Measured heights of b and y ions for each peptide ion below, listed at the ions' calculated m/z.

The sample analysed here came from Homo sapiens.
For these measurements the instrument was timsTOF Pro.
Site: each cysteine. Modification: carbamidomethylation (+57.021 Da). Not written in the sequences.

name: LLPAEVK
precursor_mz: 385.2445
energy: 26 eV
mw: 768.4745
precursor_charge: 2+
mass_to_charge: [246.18,375.22,446.26,543.31,656.40]
ab: [100,38,66,70,22]
annotation: ["y2","y3","y4","y5","y6"]

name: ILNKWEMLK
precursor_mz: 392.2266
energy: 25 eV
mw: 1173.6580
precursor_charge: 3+
mass_to_charge: [260.20,391.24,474.75,520.28,531.29,706.36,784.44,834.45,948.50]
ab: [98,47,68,100,66,66,60,43,23]
annotation: ["y2","y3","y7++","y4","y8++","y5","b6","y6","y7"]

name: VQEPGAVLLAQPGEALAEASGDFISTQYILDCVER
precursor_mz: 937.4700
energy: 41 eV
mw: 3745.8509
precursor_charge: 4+
mass_to_charge: [357.18,454.23,582.29,678.29,681.36,791.37,794.44,904.46,978.56,1106.62,1195.58,1321.13]
ab: [80,80,86,79,68,60,78,61,80,29,28,100]
annotation: ["b3","b4","b6","y5","b7","y6","b8","y7","b10","b11","y9","y24++"]

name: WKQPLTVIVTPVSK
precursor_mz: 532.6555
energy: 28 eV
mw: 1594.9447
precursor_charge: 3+
mass_to_charge: [333.21,421.77,430.27,443.24,531.31,540.29,630.38,632.38,743.47,754.42,842.53,943.58,1153.72]
ab: [43,77,89,46,75,59,60,50,100,71,48,60,37]
annotation: ["y3","y8++","y4","b3","y5","b4","y6","b11++","y7","b6","y8","y9","y11"]

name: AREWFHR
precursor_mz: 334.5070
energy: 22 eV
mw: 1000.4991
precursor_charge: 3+
mass_to_charge: [312.18,357.19,459.25,543.27,645.33]
ab: [64,100,54,57,41]
annotation: ["y2","b3","y3","b4","y4"]

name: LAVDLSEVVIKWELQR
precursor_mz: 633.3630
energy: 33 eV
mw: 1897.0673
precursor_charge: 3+
mass_to_charge: [303.18,399.22,416.26,430.24,486.78,512.31,545.30,585.85,650.37,693.89,731.38,750.43,798.46,807.95,857.48,859.48,862.49,893.00,926.52,972.56,1071.63,1170.70]
ab: [57,66,52,64,66,48,81,99,46,53,58,54,16,58,65,46,7,100,23,71,61,38]
annotation: ["y2","b4","y3","y6++","y7++","b5","y4","y9++","y10++","y11++","y5","y12++","b14++","y13++","y14++","y6","b15++","y15++","b9","y7","y8","y9"]